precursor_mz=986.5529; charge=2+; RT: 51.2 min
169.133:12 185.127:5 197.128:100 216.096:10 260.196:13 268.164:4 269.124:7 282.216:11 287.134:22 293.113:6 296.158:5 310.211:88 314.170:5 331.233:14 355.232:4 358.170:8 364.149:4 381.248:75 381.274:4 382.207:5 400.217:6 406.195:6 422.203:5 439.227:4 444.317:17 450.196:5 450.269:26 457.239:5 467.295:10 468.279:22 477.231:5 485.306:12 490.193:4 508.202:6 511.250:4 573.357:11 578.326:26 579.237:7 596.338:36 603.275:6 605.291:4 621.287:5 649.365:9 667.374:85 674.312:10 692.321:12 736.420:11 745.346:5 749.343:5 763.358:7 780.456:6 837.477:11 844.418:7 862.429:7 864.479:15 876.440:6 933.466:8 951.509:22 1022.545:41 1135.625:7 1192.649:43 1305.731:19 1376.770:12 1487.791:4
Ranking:
#1 (+26.02)-IGIASQALGIASGAYELALK [0.90]
Matched intensity: 84%
Bond coverage: 16 of 19
Protein: Cyclohex-1-ene-1-carbonyl-CoA dehydrogenase (Fjoh_0455, A5FMS2)
Location: 244-263
Species: Flavobacterium johnsoniae
Measured neutral mass: 1971.091 Da
Order not shown by the fragments: I1-G2, G13-A14, L19-K20
Annotated peaks: {"b2": 197.128, "b3": 310.211, "b7": 667.374, "b4": 381.248, "y12": 1192.649, "y10": 1022.545, "b6": 596.338, "b5-H2O": 450.269, "b6-H2O": 578.326, "b5": 468.279, "int(ASQ)": 287.134, "y9": 951.509, "y13": 1305.731, "y4": 444.317, "y8": 864.479, "y3": 331.233, "y2": 260.196, "y14": 1376.770, "a2": 169.133, "a3": 282.216, "y5": 573.357, "b9": 837.477, "y6": 736.420, "int(SQ)": 216.096, "b7-H2O": 649.365, "int(ASQA)": 358.170, "y11": 1135.625, "int(ASQ-H2O)": 269.124, "int(YEL)": 406.195, "b8": 780.456, "int(YE)": 293.113, "int(IASQ)": 400.217, "int(IA)": 185.127, "int(ELA-H2O)": 296.158, "int(ELA)": 314.170, "int(AYEL)": 477.231, "int(ALGI)": 355.232, "y15-NH3": 1487.791, "int(AYE)": 364.149}

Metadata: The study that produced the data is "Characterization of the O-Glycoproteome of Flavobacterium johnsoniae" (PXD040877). The sample analysed here came from Flavobacterium johnsoniae UW101. Conditions of this sample: strain: UW101; material: soluble fraction; extract: SDS-PAGE gel bands, trypsin digest. Proteolysis was carried out with trypsin. The instrument used was Orbitrap Fusion Lumos.